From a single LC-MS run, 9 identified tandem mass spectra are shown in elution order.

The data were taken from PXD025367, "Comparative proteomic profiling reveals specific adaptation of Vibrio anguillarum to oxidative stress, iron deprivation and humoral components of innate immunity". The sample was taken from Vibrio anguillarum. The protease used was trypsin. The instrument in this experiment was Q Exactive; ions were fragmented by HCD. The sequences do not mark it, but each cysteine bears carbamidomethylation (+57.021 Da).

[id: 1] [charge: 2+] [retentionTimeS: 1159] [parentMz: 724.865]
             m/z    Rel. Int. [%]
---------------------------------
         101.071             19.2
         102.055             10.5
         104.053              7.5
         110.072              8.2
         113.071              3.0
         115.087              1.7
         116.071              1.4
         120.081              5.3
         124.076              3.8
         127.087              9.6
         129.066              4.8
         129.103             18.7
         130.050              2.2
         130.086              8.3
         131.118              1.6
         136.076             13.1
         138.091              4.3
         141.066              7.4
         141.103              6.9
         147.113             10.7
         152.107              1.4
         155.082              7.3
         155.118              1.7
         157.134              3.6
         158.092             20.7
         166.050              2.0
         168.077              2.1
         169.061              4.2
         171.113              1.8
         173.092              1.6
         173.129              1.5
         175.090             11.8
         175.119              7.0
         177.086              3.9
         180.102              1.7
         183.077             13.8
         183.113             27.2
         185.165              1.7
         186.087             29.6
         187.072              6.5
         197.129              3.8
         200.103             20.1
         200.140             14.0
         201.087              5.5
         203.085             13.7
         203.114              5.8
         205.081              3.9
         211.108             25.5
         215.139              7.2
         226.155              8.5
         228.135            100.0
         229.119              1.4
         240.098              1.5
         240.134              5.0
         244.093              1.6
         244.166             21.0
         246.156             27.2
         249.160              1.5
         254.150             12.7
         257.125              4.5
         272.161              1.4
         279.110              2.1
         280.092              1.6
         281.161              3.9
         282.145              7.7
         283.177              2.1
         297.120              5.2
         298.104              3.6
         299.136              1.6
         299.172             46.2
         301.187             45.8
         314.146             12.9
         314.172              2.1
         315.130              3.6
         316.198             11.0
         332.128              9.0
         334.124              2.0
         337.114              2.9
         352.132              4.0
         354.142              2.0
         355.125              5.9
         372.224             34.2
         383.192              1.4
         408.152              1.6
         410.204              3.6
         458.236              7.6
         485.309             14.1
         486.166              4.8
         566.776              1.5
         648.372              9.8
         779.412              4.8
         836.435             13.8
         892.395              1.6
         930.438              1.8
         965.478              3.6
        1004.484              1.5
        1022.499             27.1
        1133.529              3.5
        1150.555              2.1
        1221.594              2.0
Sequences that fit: {"INAQGEGMYLAGPK": "99%"}
Elemental formula: C63H101N17O20S
Measured neutral mass: 1447.715 Da
Order taken from the database: I1-N2
Annotated peaks: [(101.071, "Q immonium"), (102.055, "E immonium"), (104.053, "M immonium"), (127.087, "int. GP-CO"), (129.066, "int. AG"), (129.103, "y1-H2O"), (130.086, "y1-NH3"), (136.076, "Y immonium"), (147.113, "y1"), (155.082, "int. GP"), (158.092, "int. NA-CO"), (169.061, "int. GE-H2O"), (186.087, "int. NA"), (187.072, "int. GE"), (200.103, "int. AQ"), (200.140, "a2"), (211.108, "b2-NH3"), (226.155, "y2-H2O"), (228.135, "b2"), (244.093, "int. GEG"), (244.166, "y2"), (257.125, "int. AQG"), (281.161, "b3-H2O"), (282.145, "b3-NH3"), (283.177, "y3-H2O"), (297.120, "int. QGE-H2O"), (299.172, "b3"), (301.187, "y3"), (314.146, "int. NAQ"), (315.130, "int. QGE"), (352.132, "int. GMY"), (372.224, "y4"), (410.204, "b4-NH3"), (485.309, "y5"), (566.776, "y11-H2O²⁺"), (648.372, "y6"), (779.412, "y7"), (836.435, "y8"), (965.478, "y9"), (1004.484, "y10-H2O"), (1022.499, "y10"), (1133.529, "y11-NH3"), (1150.555, "y11"), (1221.594, "y12")]

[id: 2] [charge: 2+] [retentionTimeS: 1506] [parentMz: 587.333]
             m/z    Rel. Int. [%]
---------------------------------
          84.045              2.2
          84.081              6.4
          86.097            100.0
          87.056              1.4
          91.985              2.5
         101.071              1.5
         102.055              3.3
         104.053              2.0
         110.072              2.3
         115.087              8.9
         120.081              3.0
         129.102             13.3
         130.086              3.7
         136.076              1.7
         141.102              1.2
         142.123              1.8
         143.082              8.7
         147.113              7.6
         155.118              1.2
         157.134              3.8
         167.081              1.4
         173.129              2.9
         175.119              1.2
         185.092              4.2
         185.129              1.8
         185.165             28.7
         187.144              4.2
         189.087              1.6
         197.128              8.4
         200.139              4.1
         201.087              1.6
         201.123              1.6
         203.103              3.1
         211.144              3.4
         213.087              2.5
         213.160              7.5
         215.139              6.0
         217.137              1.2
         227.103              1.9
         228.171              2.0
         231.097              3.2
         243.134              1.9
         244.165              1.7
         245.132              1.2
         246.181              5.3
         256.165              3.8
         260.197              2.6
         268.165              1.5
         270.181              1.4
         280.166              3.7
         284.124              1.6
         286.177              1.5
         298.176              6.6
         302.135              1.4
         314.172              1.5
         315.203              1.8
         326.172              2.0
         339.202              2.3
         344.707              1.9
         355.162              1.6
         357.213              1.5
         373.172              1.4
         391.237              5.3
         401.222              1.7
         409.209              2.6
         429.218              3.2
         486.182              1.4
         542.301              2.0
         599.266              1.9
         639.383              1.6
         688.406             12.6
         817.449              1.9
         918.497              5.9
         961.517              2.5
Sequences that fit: {"AAITEPSIMLK": "99%"}
Elemental formula: C52H92N12O16S
Measured neutral mass: 1172.651 Da
Order taken from the database: P6-I8
Annotated peaks: [(84.045, "E-H2O immonium"), (84.081, "K-NH3 immonium"), (86.097, "L/I immonium"), (102.055, "E immonium"), (104.053, "M immonium"), (115.087, "a2"), (129.102, "y1-H2O"), (130.086, "y1-NH3"), (143.082, "b2"), (147.113, "y1"), (157.134, "int. AI-CO"), (167.081, "int. PS-H2O"), (173.129, "int. SI-CO"), (185.092, "int. PS"), (185.129, "int. AI"), (187.144, "int. IT-CO"), (197.128, "int. IT-H2O"), (201.123, "int. SI"), (203.103, "int. TE-CO"), (213.087, "int. TE-H2O"), (215.139, "int. IT"), (217.137, "int. IM-CO"), (227.103, "int. EP"), (228.171, "a3"), (231.097, "int. TE"), (245.132, "int. IM"), (256.165, "b3"), (260.197, "y2"), (268.165, "int. AIT-H2O"), (280.166, "int. PSI-H2O"), (286.177, "int. AIT"), (298.176, "int. PSI"), (339.202, "b4-H2O"), (344.707, "y6²⁺"), (357.213, "b4"), (391.237, "y3"), (429.218, "int. PSIM"), (542.301, "int. PSIML"), (688.406, "y6"), (817.449, "y7"), (918.497, "y8")]

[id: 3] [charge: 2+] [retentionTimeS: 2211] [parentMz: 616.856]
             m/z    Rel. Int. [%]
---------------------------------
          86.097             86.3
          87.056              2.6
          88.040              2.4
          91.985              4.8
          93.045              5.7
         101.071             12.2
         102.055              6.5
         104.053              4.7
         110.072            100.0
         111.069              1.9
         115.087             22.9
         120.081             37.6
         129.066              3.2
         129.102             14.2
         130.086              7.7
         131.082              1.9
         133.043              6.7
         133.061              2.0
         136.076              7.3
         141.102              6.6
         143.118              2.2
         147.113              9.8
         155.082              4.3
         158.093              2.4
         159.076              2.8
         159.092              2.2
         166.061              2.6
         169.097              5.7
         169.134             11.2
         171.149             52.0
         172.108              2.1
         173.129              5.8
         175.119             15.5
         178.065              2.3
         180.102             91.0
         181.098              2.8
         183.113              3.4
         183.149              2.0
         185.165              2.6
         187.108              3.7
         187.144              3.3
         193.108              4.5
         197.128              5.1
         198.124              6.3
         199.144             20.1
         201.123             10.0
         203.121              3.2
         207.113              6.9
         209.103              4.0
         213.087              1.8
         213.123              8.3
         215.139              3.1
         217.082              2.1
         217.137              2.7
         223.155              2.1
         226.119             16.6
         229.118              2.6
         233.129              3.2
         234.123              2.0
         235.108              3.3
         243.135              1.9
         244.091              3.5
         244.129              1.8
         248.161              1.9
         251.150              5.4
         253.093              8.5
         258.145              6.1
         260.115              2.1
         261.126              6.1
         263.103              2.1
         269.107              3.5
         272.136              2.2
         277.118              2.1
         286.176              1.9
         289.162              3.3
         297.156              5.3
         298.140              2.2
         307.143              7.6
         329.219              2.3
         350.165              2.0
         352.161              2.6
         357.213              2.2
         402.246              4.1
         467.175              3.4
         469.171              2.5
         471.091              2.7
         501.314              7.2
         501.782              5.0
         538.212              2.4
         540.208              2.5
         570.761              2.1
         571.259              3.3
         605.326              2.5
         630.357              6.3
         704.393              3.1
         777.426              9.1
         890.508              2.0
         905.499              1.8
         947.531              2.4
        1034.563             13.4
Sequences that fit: {"VVSGLFEVLNR": "99%"}
Elemental formula: C56H93N15O16
Measured neutral mass: 1231.697 Da
Order taken from the database: none
Annotated peaks: [(86.097, "L/I immonium"), (87.056, "N immonium"), (102.055, "E immonium"), (120.081, "F immonium"), (158.093, "y1-NH3"), (171.149, "a2"), (175.119, "y1"), (199.144, "b2"), (226.119, "int. VSG-H2O"), (244.129, "int. VSG"), (258.145, "int. SGL"), (272.136, "y2-NH3"), (286.176, "b3"), (289.162, "y2"), (357.213, "int. VSGL"), (402.246, "y3"), (501.314, "y4"), (630.357, "y5"), (777.426, "y6"), (890.508, "y7"), (947.531, "y8"), (1034.563, "y9")]

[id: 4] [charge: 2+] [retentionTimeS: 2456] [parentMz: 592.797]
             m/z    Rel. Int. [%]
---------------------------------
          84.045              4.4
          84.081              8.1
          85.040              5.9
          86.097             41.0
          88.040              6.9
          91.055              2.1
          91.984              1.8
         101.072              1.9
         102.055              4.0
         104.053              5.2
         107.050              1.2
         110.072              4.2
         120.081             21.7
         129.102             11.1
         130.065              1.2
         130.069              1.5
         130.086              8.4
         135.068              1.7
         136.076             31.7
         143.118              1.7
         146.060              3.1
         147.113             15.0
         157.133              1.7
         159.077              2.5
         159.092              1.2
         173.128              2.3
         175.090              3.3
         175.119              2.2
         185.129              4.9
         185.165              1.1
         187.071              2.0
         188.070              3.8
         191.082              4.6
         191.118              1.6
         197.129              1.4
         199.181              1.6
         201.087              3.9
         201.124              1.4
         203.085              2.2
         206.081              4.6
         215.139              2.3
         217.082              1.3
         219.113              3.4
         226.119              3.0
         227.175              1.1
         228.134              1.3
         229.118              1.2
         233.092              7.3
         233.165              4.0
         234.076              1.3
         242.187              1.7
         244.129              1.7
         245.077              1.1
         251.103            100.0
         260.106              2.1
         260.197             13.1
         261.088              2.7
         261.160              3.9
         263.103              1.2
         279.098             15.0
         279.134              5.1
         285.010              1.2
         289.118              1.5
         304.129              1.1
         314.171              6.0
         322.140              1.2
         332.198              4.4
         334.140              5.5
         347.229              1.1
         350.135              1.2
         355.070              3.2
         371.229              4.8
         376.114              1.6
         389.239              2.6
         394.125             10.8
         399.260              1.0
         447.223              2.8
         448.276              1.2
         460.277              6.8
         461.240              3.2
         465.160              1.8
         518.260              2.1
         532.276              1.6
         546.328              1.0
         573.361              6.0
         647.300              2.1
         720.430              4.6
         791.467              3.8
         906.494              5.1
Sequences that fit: {"DYDAFLAEIK": "99%"}
Elemental formula: C55H81N11O18
Measured neutral mass: 1183.579 Da
Order taken from the database: D1-Y2
Annotated peaks: [(84.045, "E-H2O immonium"), (84.081, "K-NH3 immonium"), (86.097, "L/I immonium"), (88.040, "a1"), (102.055, "E immonium"), (120.081, "F immonium"), (129.102, "y1-H2O"), (130.086, "y1-NH3"), (136.076, "Y immonium"), (147.113, "y1"), (157.133, "int. LA-CO"), (159.077, "int. DA-CO"), (185.129, "int. LA"), (187.071, "int. DA"), (191.118, "int. AF-CO"), (201.087, "int. AE"), (219.113, "int. AF"), (233.165, "int. FL-CO"), (242.187, "y2-H2O"), (251.103, "a2"), (260.197, "y2"), (261.088, "b2-H2O"), (261.160, "int. FL"), (279.098, "b2"), (314.171, "int. LAE"), (332.198, "int. AFL"), (334.140, "int. DAF"), (350.135, "int. YDA"), (371.229, "y3-H2O"), (376.114, "b3-H2O"), (389.239, "y3"), (394.125, "b3"), (447.223, "int. DAFL"), (460.277, "y4"), (461.240, "int. FLAE"), (465.160, "b4"), (573.361, "y5"), (720.430, "y6"), (791.467, "y7"), (906.494, "y8")]

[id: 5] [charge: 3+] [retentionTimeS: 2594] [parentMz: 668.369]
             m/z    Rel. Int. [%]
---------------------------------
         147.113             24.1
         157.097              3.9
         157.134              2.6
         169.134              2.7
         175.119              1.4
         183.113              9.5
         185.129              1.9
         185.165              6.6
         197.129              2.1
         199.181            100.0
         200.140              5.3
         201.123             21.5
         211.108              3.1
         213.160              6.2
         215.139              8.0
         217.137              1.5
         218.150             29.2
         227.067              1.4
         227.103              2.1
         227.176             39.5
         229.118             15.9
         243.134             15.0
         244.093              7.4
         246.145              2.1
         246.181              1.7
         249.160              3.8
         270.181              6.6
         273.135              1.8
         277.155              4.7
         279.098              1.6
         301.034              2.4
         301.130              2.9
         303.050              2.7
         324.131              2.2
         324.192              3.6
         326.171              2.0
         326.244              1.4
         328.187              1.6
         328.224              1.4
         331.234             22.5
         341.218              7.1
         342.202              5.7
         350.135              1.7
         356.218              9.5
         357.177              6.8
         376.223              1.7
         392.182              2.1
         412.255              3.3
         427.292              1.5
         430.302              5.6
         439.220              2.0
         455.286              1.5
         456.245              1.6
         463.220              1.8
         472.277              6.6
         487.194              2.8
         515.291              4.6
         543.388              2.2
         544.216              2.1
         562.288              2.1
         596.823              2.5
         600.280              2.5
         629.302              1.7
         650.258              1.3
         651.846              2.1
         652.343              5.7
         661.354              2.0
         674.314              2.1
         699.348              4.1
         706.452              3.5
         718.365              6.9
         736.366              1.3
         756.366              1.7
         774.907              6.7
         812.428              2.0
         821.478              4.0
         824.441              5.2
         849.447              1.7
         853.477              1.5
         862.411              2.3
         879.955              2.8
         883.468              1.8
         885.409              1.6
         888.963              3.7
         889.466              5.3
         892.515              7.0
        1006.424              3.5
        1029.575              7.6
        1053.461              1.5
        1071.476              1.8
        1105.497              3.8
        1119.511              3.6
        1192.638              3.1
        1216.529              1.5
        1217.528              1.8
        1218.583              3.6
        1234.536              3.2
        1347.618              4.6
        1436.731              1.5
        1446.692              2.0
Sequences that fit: {"LLEVLDQYHADYLVLAK": "99%"}
Elemental formula: C94H147N21O27
Measured neutral mass: 2002.085 Da
Order taken from the database: D6-Q7
Annotated peaks: [(147.113, "y1"), (157.134, "int. LA-CO"), (185.129, "int. LA"), (185.165, "int. VL-CO"), (199.181, "a2"), (200.140, "y2-H2O"), (201.123, "y2-NH3"), (211.108, "int. EV-H2O"), (213.160, "int. VL"), (215.139, "int. LE-CO"), (218.150, "y2"), (227.176, "b2"), (229.118, "int. EV"), (243.134, "int. LE"), (244.093, "int. DQ"), (249.160, "int. YL-CO"), (273.135, "int. YH-CO"), (277.155, "int. YL"), (279.098, "int. DY"), (301.130, "int. YH"), (324.131, "int. HAD"), (324.192, "int. LEV-H2O"), (326.244, "int. LVL"), (328.187, "int. VLD"), (328.224, "a3"), (331.234, "y3"), (342.202, "int. LEV"), (350.135, "int. ADY"), (356.218, "b3"), (357.177, "int. LDQ"), (376.223, "int. YLV"), (392.182, "int. DYL"), (427.292, "a4"), (430.302, "y4"), (455.286, "b4"), (456.245, "int. VLDQ"), (463.220, "int. ADYL"), (487.194, "int. YHAD"), (515.291, "y9²⁺"), (543.388, "y5"), (544.216, "int. DQYH"), (596.823, "y10²⁺"), (651.846, "y11-H2O²⁺"), (652.343, "y11-NH3²⁺"), (706.452, "y6"), (718.365, "y12²⁺"), (774.907, "y13²⁺"), (821.478, "y7"), (824.441, "y14²⁺"), (879.955, "y15-H2O²⁺"), (888.963, "y15²⁺"), (889.466, "y15²⁺ M+1"), (892.515, "y8"), (1029.575, "y9"), (1192.638, "y10")]

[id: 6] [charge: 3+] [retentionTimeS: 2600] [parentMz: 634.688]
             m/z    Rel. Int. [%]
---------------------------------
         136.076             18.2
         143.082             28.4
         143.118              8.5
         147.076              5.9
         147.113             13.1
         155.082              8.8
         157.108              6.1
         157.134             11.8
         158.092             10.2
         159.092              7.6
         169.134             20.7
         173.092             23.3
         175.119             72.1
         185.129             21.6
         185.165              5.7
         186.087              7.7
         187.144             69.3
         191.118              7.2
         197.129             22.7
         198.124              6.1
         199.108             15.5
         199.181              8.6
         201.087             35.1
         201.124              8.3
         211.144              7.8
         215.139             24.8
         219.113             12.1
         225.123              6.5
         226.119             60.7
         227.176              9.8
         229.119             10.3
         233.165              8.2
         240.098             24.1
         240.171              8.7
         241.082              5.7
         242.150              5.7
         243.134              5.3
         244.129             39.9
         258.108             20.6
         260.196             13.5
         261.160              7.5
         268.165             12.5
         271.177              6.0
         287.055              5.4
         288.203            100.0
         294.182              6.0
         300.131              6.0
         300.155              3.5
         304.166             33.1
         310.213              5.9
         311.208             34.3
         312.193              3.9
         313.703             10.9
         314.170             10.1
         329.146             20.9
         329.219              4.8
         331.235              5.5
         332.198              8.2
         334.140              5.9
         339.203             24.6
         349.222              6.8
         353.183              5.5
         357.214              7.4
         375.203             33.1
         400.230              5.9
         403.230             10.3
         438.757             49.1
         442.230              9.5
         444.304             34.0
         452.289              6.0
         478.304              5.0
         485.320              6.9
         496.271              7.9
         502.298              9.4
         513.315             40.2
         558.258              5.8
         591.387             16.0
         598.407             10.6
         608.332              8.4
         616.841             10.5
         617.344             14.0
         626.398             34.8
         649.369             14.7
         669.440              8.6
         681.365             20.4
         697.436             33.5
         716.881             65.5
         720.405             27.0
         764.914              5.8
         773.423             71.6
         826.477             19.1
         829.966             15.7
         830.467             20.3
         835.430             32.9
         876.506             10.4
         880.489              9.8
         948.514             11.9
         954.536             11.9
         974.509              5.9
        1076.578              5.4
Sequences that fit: {"RAATILAEQLDAFVDLR": "99%"}
Elemental formula: C84H140N24O26
Measured neutral mass: 1901.042 Da
Order taken from the database: R1-T4
Annotated peaks: [(157.108, "y1-H2O"), (158.092, "y1-NH3"), (175.119, "y1"), (226.119, "int. AAT-H2O"), (244.129, "int. AAT"), (271.177, "y2-NH3"), (288.203, "y2"), (300.155, "int. LDA"), (313.703, "b6²⁺"), (314.170, "int. LAE"), (329.146, "int. AEQ"), (334.140, "int. DAF"), (349.222, "b7²⁺"), (357.214, "int. AATI"), (400.230, "b4"), (403.230, "y3"), (442.230, "int. LAEQ"), (485.320, "a5"), (502.298, "y4"), (513.315, "b5"), (598.407, "a6"), (626.398, "b6"), (649.369, "y5"), (669.440, "a7"), (697.436, "b7"), (720.405, "y6"), (826.477, "b8"), (835.430, "y7"), (948.514, "y8"), (954.536, "b9"), (1076.578, "y9")]

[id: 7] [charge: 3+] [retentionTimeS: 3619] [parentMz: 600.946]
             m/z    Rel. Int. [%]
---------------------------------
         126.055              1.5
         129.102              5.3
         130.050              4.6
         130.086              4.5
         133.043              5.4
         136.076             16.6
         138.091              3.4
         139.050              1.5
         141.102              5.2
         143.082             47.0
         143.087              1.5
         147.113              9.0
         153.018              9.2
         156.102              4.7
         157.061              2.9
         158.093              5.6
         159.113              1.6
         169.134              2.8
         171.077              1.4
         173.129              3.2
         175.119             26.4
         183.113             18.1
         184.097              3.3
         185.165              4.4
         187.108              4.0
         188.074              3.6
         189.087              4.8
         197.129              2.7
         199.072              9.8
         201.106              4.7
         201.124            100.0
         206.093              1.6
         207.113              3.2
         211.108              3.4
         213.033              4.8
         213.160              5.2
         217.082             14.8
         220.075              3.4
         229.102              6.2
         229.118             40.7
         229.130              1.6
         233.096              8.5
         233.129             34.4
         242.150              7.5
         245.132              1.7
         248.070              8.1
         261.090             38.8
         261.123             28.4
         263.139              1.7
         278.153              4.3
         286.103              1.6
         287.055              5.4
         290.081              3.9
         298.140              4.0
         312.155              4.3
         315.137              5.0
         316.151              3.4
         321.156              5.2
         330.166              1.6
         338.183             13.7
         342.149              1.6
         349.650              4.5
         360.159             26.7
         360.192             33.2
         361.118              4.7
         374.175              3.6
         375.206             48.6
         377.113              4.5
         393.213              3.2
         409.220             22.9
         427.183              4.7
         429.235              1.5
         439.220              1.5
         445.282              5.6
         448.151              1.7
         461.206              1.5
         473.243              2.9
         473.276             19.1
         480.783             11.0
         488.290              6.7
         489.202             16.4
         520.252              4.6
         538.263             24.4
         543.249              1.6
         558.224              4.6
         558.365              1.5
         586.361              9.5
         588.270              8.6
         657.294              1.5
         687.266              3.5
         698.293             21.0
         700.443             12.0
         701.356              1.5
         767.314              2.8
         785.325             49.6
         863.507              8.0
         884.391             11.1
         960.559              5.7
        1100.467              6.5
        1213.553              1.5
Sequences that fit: {"DLMEVLSEVSCEAYR": "99%"}
Elemental formula: C75H121N19O28S2
Measured neutral mass: 1799.816 Da
Order taken from the database: D1-L2, S7-E8
Annotated peaks: [(133.043, "C(cam) immonium"), (136.076, "Y immonium"), (158.093, "y1-NH3"), (159.113, "int. VS-CO"), (175.119, "y1"), (185.165, "int. VL-CO"), (187.108, "int. VS"), (189.087, "int. SE-CO"), (199.072, "int. SE-H2O"), (201.124, "a2"), (211.108, "b2-H2O"), (213.160, "int. VL"), (217.082, "int. SE"), (220.075, "int. SC-CO"), (229.118, "b2"), (233.096, "int. ME-CO"), (245.132, "int. LM"), (248.070, "int. SC"), (261.090, "int. ME"), (261.123, "y4-NH3²⁺"), (290.081, "int. CE"), (298.140, "int. SEV-H2O"), (312.155, "int. LSE-H2O"), (316.151, "int. SEV"), (321.156, "y2-NH3"), (330.166, "int. LSE"), (338.183, "y2"), (342.149, "b3-H2O"), (349.650, "y5²⁺"), (360.159, "b3"), (361.118, "int. CEA"), (374.175, "int. LME"), (377.113, "int. SCE"), (409.220, "y3"), (429.235, "int. EVLS"), (448.151, "int. SCEA"), (461.206, "a4"), (473.243, "int. LMEV"), (489.202, "b4"), (520.252, "y4-H2O"), (538.263, "y4"), (588.270, "b5"), (698.293, "y5"), (701.356, "b6"), (767.314, "y6-H2O"), (785.325, "y6"), (884.391, "y7"), (1100.467, "y9"), (1213.553, "y10")]

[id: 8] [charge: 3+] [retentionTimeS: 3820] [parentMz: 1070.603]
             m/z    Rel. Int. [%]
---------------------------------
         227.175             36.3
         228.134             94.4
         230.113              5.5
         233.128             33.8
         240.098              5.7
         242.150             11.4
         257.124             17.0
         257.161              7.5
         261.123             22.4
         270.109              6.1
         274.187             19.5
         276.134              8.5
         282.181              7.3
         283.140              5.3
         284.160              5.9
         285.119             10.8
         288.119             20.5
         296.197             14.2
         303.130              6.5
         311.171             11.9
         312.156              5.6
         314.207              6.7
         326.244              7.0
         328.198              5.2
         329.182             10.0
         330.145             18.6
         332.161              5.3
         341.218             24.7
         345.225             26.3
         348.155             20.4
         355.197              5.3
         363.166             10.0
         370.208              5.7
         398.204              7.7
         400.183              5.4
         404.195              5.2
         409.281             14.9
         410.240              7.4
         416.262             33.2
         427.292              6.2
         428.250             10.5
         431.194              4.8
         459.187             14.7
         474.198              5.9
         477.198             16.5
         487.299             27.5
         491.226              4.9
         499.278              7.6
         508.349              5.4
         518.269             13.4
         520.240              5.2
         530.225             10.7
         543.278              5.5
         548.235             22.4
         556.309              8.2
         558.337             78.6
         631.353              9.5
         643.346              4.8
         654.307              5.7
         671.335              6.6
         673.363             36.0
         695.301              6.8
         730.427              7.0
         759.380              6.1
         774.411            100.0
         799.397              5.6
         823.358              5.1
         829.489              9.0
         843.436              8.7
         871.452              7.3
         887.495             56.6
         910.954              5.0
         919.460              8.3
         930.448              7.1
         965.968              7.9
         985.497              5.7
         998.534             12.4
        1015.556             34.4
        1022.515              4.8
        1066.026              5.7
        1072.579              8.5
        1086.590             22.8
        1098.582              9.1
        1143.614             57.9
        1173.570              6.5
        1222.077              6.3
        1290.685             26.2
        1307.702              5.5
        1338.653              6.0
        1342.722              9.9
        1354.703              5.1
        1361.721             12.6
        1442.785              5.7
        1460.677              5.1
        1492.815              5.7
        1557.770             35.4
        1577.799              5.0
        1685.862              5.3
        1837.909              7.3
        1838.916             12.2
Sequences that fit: {"ILVTVATDLLASTLLKPAGEMGADVVIGSAQR": "90%"}
Elemental formula: C141H245N37O45S
Measured neutral mass: 3208.787 Da
Order taken from the database: A6-L15, P17-M21, A23-D24, G28-R32
Annotated peaks: [(227.175, "b2"), (326.244, "b3"), (409.281, "b4-H2O"), (427.292, "b4"), (499.278, "y10-H2O²⁺"), (508.349, "b5-H2O"), (518.269, "y5"), (631.353, "y6"), (730.427, "y7"), (829.489, "y8"), (843.436, "y17²⁺"), (998.534, "y10-NH3"), (1015.556, "y10"), (1072.579, "y11"), (1342.722, "y27²⁺"), (1442.785, "y29²⁺"), (1557.770, "y16"), (1685.862, "y17")]

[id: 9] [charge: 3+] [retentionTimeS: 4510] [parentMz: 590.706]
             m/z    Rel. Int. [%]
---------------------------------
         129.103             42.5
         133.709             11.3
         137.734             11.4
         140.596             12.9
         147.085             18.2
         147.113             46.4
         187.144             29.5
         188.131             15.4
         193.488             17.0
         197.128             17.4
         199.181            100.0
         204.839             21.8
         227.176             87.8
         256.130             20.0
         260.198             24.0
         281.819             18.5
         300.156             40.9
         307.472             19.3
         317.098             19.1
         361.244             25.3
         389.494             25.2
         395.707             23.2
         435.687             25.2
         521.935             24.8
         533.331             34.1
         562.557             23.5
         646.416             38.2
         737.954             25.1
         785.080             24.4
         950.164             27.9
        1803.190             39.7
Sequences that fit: {"LLGELLVATTLLTATLK": "90%"}
Elemental formula: C82H148N18O24
Measured neutral mass: 1769.096 Da
Order taken from the database: G3-L11, T13-A14
Annotated peaks: [(129.103, "y1-H2O"), (147.113, "y1"), (199.181, "a2"), (227.176, "b2"), (260.198, "y2"), (300.156, "int. LGE"), (361.244, "y3"), (533.331, "y5"), (646.416, "y6")]